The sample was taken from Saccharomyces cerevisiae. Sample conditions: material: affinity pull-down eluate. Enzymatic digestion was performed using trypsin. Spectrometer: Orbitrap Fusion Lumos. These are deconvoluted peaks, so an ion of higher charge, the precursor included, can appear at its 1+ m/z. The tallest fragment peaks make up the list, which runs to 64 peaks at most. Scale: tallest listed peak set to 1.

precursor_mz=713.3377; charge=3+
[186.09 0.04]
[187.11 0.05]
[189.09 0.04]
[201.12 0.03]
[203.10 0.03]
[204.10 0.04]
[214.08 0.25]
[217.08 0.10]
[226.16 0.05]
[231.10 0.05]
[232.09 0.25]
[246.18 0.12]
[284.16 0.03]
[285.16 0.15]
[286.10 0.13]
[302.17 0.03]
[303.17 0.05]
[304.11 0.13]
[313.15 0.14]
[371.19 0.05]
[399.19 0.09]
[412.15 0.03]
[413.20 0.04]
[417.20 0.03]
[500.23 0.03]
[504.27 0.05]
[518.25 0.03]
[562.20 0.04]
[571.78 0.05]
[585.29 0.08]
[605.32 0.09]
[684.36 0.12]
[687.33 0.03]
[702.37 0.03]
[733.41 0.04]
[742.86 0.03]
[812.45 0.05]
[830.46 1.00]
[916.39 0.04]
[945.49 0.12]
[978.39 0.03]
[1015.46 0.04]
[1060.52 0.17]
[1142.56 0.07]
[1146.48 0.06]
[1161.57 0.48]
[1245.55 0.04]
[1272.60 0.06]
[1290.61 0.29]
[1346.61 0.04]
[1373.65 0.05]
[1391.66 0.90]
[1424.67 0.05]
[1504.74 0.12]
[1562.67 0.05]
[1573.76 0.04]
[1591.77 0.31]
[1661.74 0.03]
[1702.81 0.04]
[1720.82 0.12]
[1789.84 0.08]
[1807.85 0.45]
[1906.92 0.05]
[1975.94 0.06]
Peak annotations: 187.11: SV internal, 189.09: SE-CO internal, 201.12: SI internal, 203.10: TE-CO internal, 204.10: a3, 214.08: b3-H2O, 217.08: SE internal, 226.16: PK internal, 231.10: TE internal, 232.09: b3, 246.18: y2, 284.16: SIT-H2O internal, 286.10: SES-H2O internal, 302.17: SIT internal, 304.11: SES internal, 313.15: b4-H2O, 417.20: SESI internal, 504.27: y4, 585.29: PKTEE internal, 605.32: y5, 684.36: PKTEEV internal, 687.33: y12-H2O++, 733.41: y6, 812.45: y7-H2O, 830.46: y7, 945.49: y8, 1060.52: y9, 1161.57: y10, 1272.60: y11-H2O, 1290.61: y11, 1373.65: y12-H2O, 1391.66: y12, 1504.74: y13, 1573.76: y14-H2O, 1591.77: y14, 1702.81: y15-H2O, 1720.82: y15, 1789.84: y16-H2O, 1807.85: y16, 1906.92: y17, 1975.94: y18-H2O
First choice: SGSVSESITETDDPKTEEVK (99%)
Mods: none
Chemical formula: C87H144N22O40
Error: +0.1 ppm
Explained intensity: 85%
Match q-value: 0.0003